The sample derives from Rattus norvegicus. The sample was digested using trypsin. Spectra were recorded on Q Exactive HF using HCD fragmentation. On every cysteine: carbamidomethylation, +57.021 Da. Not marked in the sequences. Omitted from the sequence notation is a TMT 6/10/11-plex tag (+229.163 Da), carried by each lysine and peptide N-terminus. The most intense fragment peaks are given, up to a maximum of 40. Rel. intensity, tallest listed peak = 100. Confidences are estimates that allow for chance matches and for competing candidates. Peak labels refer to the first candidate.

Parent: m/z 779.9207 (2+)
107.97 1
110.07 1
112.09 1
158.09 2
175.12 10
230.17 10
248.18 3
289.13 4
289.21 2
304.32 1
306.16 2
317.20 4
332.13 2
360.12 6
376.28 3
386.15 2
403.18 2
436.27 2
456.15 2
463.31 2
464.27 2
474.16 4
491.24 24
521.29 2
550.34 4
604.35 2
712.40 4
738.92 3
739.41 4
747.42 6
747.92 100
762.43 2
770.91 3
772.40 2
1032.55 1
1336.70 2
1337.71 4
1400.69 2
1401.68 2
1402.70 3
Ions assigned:
ion	m/z
y1 +K	376.28
y2 +S	463.31
y3 +S	550.34
b1 +S	317.20
b2 +F	464.27
b3 +G	521.29
a1	289.21
a2	436.27
precursor-CH4SO^2	747.92
whole tag	230.17
Peptide: SFGGGM(+15.99)NLSSK - fairly high
Modifications: oxidation on M6
Theoretical neutral mass: 1557.8227 Da
Error: +2.7 ppm
Matched intensity: 55%
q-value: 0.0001
Measured neutral mass: 1557.827 Da
Order not fixed by the main ion series: G4-L8